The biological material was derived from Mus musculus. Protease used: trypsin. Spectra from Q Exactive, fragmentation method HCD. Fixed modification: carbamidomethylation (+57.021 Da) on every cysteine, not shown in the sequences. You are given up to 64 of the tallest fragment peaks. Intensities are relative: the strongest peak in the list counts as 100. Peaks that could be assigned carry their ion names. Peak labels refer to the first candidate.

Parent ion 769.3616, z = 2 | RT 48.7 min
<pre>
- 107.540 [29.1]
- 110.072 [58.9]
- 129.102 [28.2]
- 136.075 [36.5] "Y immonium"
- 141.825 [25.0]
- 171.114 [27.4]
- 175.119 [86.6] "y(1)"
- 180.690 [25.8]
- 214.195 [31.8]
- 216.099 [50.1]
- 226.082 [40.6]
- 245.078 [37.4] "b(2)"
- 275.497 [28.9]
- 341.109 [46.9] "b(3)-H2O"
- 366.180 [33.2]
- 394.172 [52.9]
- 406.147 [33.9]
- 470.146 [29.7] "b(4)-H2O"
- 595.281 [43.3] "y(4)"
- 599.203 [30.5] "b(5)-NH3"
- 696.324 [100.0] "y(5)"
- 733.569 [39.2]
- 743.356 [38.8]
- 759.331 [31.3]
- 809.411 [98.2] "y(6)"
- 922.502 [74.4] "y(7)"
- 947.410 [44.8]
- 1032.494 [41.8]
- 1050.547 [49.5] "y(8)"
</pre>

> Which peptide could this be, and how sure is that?
- EDNEQLLTQYER 0.99

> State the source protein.
C-Jun-amino-terminal kinase-interacting protein 3 (Mapk8ip3, Q9ESN9), residues 85 to 96.

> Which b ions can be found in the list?
b2.

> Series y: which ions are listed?
y1, y4, y5, y6, y7 and y8.

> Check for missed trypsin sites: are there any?
Missed sites: 0.